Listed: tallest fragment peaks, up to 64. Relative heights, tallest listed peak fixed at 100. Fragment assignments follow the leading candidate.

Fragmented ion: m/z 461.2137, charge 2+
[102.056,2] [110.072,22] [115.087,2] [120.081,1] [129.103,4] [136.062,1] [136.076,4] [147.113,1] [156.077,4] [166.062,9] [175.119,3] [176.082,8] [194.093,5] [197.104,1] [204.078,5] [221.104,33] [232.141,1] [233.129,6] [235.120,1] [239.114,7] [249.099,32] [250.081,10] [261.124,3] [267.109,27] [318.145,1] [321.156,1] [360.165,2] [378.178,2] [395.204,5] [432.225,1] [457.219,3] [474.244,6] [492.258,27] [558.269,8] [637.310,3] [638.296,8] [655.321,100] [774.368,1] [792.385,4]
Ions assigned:
y3 +GRY: 395.204
y4 +Y: 558.269
y5 +P: 655.321
y6 +H: 792.385
b2 +EH: 267.109
y2-NH3: 321.156
y3-NH3: 378.178
y5-NH3: 638.296
b2-H2O: 249.099
a1: 102.056
a2: 239.114
int PY-CO: 233.129
int HP: 235.120
int PY: 261.124
int PYG: 318.145
int PYGR: 474.244
imm. H: 110.072
imm. Y: 136.076
Potential peptides: {"EHPYGRY": "very high"}
Modified residues: none | Calculated monoisotopic mass: 920.4141 Da | Stretches of unproven order: G5-Y7

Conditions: Organism of origin: Homo sapiens. Digestion enzyme: trypsin. The instrument in this experiment was Q Exactive. Charge deconvolution was applied to those fragments whose charge was readable.